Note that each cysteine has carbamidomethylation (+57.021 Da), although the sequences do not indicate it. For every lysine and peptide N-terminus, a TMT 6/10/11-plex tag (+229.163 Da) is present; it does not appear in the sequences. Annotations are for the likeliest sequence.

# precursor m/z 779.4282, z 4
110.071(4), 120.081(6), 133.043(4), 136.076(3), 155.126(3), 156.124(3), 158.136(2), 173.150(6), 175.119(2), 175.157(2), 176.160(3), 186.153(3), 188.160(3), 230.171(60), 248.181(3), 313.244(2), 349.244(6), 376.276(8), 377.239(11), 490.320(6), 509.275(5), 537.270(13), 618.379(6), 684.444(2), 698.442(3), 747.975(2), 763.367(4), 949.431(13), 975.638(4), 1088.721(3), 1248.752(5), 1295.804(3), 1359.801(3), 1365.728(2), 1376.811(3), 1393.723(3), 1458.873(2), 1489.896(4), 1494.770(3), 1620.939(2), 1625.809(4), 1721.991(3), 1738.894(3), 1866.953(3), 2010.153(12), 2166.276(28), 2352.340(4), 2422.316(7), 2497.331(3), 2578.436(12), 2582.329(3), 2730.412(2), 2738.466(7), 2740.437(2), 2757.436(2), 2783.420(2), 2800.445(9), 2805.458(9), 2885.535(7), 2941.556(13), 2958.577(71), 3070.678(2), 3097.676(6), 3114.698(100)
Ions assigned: 376.276 -> y1 +K; 490.320 -> y2 +N; 618.379 -> y3 +Q; 975.638 -> y4 +K; 1088.721 -> y5 +L; 1248.752 -> y6 +C; 1376.811 -> y7 +Q; 1489.896 -> y8 +L; 1620.939 -> y9 +M; 1721.991 -> y10 +T; 2166.276 -> y12 +SK; 2352.340 -> y14 +AD; 2578.436 -> y16 +PE; 2738.466 -> y17 +C; 377.239 -> b1 +F; 537.270 -> b2 +C; 763.367 -> b4 +PE; 949.431 -> b6 +AD; 1393.723 -> b8 +SK; 1494.770 -> b9 +T; 1625.809 -> b10 +M; 1738.894 -> b11 +L; 1866.953 -> b12 +Q; 2497.331 -> b15 +CLK; 349.244 -> a1; 509.275 -> a2; 1365.728 -> a8; 3114.698 -> parent; 120.081 -> imm. F; 133.043 -> imm. C(cam); 230.171 -> intact tag
Proposed sequence: FCPEADSKTMLQCLKQNK, 0.99
Mods: only the fixed ones
Formula: C124[13C]16H232N30[15N]4O38S3
Monoisotopic mass: 3113.6847 Da
Explained intensity: 62%
From protein: Golgi apparatus protein 1 (GLG1, Q92896)
Taxon: Homo sapiens

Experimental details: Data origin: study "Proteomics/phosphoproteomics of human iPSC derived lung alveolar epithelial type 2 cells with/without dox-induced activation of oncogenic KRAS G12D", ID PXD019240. Sample organism: Homo sapiens. Sample conditions: strain: iPSC line with NKX2-1 GFP and SFTPC tdTomato reporters; material: iPSC-derived alveolar epithelial type 2 cells; genotype: doxycycline-inducible KRAS G12D in AAVS1; extract: whole proteome; tmt mix: doxycycline vs vehicle. Digestion was done with trypsin. Spectrometer: Q Exactive HF-X. Charge deconvolution was applied to those fragments whose charge was readable.